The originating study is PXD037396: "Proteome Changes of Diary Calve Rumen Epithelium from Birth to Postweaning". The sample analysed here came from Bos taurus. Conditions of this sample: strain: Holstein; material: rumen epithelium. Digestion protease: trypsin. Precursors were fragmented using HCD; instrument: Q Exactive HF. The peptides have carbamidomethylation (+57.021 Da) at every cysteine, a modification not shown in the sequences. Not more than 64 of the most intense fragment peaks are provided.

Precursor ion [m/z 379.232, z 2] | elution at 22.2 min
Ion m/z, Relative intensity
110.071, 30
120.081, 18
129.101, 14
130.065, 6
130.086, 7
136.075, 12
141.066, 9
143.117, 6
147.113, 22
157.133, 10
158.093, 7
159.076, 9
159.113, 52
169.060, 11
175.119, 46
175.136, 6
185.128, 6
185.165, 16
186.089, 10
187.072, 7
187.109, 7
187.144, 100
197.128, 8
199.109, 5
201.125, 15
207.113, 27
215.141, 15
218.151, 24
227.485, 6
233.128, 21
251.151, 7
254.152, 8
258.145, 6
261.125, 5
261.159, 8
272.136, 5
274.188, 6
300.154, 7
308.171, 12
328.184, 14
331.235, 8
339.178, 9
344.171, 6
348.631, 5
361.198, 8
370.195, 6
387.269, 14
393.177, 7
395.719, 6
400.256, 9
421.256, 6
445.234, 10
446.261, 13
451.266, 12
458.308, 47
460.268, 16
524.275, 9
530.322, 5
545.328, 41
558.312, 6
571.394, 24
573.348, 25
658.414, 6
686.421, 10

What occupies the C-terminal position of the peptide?
Arginine, symbol R.

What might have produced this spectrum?
- ADIALVR, probability 99%

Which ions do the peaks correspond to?
458.308 → y4
175.119 → y1
571.394 → y5
387.269 → y3
169.060 → b2-H2O
686.421 → y6
159.076 → a2
187.072 → b2
300.154 → b3
158.093 → y1-NH3
274.188 → y2

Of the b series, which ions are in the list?
b2 and b3.

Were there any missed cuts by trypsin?
There are none.

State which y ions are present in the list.
y1, y2, y3, y4, y5 and y6.